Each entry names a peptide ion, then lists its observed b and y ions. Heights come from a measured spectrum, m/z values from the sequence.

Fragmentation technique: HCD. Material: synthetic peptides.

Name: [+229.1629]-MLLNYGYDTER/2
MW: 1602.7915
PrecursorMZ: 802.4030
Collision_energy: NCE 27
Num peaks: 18
175.119 47 y1
304.162 5 y2
361.211 45 b1
405.209 100 y3
474.295 37 b2
520.236 3 y4
587.379 29 b3
701.422 26 b4
740.321 13 y6
864.485 17 b5
903.384 10 y7
921.507 10 b6
1017.427 17 y8
1084.570 8 b7
1130.511 21 y9
1199.597 40 b8
1243.595 14 y10
1429.687 11 b10

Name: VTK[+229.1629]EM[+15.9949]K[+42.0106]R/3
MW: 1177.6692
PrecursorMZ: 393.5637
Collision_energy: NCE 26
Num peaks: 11
175.119 6 y1
201.123 12 b2
246.634 1 y3²⁺
311.155 2 y4²⁺
344.216 2 b4²⁺
345.224 10 y2
489.784 83 y5²⁺
492.260 11 y3
540.308 100 y6²⁺
558.381 4 b3
621.302 17 y4

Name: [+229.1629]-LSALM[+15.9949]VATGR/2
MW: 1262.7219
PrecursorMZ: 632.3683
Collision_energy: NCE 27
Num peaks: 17
175.119 41 y1
232.140 18 y2
343.254 100 b1
404.225 12 y4
430.286 42 b2
501.323 26 b3
503.294 18 y5
614.407 29 b4
650.329 15 y6
761.443 40 b5
763.413 15 y7
834.450 23 y8
860.511 36 b6
921.482 81 y9
931.548 33 b7
1032.596 19 b8
1089.618 22 b9

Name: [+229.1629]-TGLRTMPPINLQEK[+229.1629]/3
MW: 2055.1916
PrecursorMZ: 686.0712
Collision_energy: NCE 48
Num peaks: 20
253.163 4 y2²⁺
329.216 36 b4²⁺
331.218 20 b1
376.276 100 y1
379.740 14 b5²⁺
388.239 29 b2
445.260 19 b6²⁺
493.786 54 b7²⁺
501.323 27 b3
505.318 43 y2
542.313 35 b8²⁺
598.855 9 b9²⁺
633.377 26 y3
655.876 21 b10²⁺
657.424 11 b4
758.472 5 b5
860.504 15 y5
889.513 5 b6
1070.641 4 y7
1167.693 4 y8

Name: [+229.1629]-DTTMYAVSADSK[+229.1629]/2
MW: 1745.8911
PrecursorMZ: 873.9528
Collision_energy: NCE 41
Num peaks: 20
345.197 84 b1
376.276 28 y1
418.240 29 y6²⁺
446.245 46 b2
463.308 100 y2
547.292 96 b3
578.335 17 y3
649.372 13 y4
651.334 4 y10²⁺
678.333 99 b4
736.404 32 y5
835.472 16 y6
841.396 77 b5
906.509 12 y7
912.433 56 b6
1011.502 14 b7
1069.573 8 y8
1098.534 5 b8
1200.613 4 y9
1284.598 4 b10